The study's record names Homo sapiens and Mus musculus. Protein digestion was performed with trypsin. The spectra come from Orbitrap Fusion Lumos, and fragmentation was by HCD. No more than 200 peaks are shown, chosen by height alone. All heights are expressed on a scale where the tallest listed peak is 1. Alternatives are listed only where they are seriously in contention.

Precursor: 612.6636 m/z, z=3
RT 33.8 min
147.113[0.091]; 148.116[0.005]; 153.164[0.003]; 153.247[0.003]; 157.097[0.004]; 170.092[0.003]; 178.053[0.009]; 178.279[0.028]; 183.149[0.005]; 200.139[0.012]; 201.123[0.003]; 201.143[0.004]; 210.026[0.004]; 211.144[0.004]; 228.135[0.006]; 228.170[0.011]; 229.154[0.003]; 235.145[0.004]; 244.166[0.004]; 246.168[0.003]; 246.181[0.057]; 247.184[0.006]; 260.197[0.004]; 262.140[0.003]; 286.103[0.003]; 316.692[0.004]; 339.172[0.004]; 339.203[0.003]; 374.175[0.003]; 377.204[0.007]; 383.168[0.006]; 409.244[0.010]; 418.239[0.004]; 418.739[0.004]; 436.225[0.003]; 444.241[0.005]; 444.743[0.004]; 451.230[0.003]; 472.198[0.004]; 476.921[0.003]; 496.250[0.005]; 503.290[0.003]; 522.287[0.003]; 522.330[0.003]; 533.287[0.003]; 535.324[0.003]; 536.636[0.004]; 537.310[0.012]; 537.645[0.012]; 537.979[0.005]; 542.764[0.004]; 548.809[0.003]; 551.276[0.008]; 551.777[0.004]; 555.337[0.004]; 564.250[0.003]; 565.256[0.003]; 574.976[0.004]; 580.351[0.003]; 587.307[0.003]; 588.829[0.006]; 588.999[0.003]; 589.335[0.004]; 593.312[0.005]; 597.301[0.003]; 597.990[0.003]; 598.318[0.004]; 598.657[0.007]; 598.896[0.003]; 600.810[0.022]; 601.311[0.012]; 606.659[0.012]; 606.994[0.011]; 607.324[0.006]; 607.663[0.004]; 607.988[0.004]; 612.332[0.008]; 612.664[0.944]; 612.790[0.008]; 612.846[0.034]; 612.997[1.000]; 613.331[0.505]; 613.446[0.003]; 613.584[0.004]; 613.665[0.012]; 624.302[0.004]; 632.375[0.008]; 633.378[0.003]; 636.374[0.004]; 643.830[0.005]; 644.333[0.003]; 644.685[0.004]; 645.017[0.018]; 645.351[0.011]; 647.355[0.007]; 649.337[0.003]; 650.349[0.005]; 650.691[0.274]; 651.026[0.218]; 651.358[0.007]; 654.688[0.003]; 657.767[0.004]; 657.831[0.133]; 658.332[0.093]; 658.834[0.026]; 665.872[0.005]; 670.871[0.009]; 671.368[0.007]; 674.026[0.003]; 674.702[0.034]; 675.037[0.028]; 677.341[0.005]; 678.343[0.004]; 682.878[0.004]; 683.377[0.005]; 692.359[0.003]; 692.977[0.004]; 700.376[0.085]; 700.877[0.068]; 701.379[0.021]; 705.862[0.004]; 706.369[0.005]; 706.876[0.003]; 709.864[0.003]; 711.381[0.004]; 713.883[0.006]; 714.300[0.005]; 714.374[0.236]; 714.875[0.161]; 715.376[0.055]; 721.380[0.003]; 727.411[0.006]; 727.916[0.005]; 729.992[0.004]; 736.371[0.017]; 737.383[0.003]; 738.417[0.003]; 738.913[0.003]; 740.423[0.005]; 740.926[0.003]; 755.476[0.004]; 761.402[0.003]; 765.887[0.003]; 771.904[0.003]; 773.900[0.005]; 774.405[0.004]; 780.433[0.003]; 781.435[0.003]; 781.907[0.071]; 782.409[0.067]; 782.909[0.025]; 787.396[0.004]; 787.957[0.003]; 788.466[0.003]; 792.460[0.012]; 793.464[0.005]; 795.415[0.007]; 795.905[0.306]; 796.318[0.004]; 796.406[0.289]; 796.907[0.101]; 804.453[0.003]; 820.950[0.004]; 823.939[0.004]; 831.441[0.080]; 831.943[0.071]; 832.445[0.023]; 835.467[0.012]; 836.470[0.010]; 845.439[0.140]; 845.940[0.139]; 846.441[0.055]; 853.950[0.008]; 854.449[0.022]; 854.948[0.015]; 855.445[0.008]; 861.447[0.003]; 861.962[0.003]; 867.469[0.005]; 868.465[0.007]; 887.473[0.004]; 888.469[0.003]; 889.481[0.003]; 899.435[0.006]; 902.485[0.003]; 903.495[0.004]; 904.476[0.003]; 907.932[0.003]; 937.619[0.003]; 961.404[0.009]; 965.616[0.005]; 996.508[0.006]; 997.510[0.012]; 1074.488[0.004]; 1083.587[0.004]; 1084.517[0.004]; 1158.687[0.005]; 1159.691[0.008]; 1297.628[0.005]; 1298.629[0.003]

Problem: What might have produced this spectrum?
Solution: [-17.0265]-QDRITRYQGVNLYVK
P(correct): 99%

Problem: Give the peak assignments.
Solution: prec^3+ M+1 612.997 | prec^3+ 612.664 | prec^3+ M+2 613.331 | b_13^2+ 795.905 | b_13^2+ M+1 796.406 | b_12^2+ 714.374 | b_12^2+ M+1 714.875 | b_14^2+ 845.439 | b_14^2+ M+1 845.940 | b_11^2+ 657.831 | b_13^2+ M+2 796.907 | b_11^2+ M+1 658.332 | y_1 147.113 | y_2 246.181 | b_14^2+ M+2 846.441 | b_12^2+ M+2 715.376 | b_11^2+ M+2 658.834 | b_10^2+ 600.810 | b_6-NH3 736.371 | prec^3+ M+3 613.665 | internal-NL-CO 200.139 | y_13^3+ M+1 537.645 | prec-H2O^3+ 606.659 | y_7 792.460 | y_13^3+ 537.310 | b_10^2+ M+1 601.311 | prec-H2O^3+ M+1 606.994 | y_2-H2O 228.170 | y_3 409.244 | y_11^2+ 670.871 | b_9^2+ 551.276 | y_11^2+ M+1 671.368 | b_6^2+ 377.204 | y_2 M+1 247.184 | prec-H2O^3+ M+2 607.324 | internal-NL 228.135 | b_7-NH3 899.435 | b_3 383.168 | y_12^2+ 727.411 | b_11-NH3 1297.628 | y_1 M+1 148.116 | b_12-NH3^2+ M+1 706.369 | y_12^2+ M+1 727.916 | y_7 M+1 793.464 | y_13^3+ M+2 537.979 | b_4 496.250 | b_9^2+ M+1 551.777 | internal-NL-CO M+1 201.143 | prec-H2O^3+ M+3 607.663 | b_9-NH3^2+ 542.764 | b_12-NH3^2+ 705.862 | y_9 1083.587 | y_5 636.374 | b_13-NH3^2+ 787.396 | y_8-NH3 903.495 | internal-GV 157.097 | b_9-NH3 1084.517 | b_12-NH3^2+ M+2 706.876 | b_11-NH3 M+1 1298.629 | y_4 522.330 | b_5 597.301 | y_2-NH3 229.154